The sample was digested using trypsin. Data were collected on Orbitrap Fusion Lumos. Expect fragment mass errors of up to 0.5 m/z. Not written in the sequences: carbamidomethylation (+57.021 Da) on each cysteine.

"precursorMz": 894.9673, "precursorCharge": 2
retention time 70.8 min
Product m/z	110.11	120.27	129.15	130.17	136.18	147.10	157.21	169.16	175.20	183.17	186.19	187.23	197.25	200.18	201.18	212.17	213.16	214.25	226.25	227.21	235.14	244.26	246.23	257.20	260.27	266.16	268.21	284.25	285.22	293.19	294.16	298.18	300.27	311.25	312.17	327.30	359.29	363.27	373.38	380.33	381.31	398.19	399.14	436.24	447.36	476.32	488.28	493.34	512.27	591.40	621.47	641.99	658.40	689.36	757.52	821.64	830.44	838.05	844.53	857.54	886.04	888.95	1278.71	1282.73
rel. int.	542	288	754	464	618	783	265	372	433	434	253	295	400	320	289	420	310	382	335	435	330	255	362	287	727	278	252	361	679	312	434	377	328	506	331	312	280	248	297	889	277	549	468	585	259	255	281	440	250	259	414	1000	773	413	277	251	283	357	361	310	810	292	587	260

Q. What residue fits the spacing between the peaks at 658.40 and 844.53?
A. The step is 186.13; tryptophan (W) has residue mass 186.08 and matches it.

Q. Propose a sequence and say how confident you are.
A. NPVSIPHSIWPADDIK
How sure: firm
Also possible: -

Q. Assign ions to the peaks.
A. imm. H (110.11), y1-H2O (129.15), y1 (147.10), b2 (212.17), y2 (260.27), b3-H2O (293.19), b3-NH3 (294.16), b3 (311.25), b4-H2O (380.33), b4 (398.19), b5-H2O (493.34), b6-NH3 (591.40), y6 (658.40), y15++ (838.05), y7 (844.53), p-H2O++ (886.04), y11 (1278.71), b12-NH3 (1282.73)